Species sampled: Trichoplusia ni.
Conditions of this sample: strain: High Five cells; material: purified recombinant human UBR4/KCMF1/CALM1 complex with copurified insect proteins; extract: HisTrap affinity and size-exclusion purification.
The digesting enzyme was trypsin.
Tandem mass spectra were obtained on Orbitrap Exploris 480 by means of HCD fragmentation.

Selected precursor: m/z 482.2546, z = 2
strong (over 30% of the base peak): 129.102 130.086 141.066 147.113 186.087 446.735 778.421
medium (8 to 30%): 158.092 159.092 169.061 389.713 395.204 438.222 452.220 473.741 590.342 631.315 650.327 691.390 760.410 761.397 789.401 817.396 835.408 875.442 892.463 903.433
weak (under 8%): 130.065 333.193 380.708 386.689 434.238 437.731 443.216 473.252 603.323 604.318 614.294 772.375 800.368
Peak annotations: 147.11 -> y1+ +K; 333.19 -> y2+ +W; 434.24 -> y3+ +T; 590.34 -> y4+ +R; 691.39 -> y5+ +T; 778.42 -> y6+ +S; 389.71 -> y6++; 892.46 -> y7+ +N; 446.74 -> y7++; 186.09 -> b2+ +AN; 631.32 -> b6+; 817.40 -> b7+ +W; 129.10 -> y1-H2O+; 130.09 -> y1-NH3+; 760.41 -> y6-H2O+; 761.40 -> y6-NH3+; 380.71 -> y6-H2O++; 875.44 -> y7-NH3+; 437.73 -> y7-H2O++; 438.22 -> y7-NH3++; 169.06 -> b2-NH3+; 614.29 -> b6-NH3+; 800.37 -> b7-NH3+; 158.09 -> a2+; 603.32 -> a6+; 789.40 -> a7+; 473.25 -> prec-H2O++; 473.74 -> prec-NH3++; 159.09 -> imm. W
Putative peptide: ANSTRTWK (prob. 99%)
Calculated mass: 962.4934 Da
Error: +1.3 ppm
Cleavages seen: 7 of 7
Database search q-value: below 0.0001
From protein: Clathrin heavy chain (LOC113493842, A0A7E5VH70)
Location: 1254-1261
Precursor neutral mass: 962.495 Da
Order taken from the database: none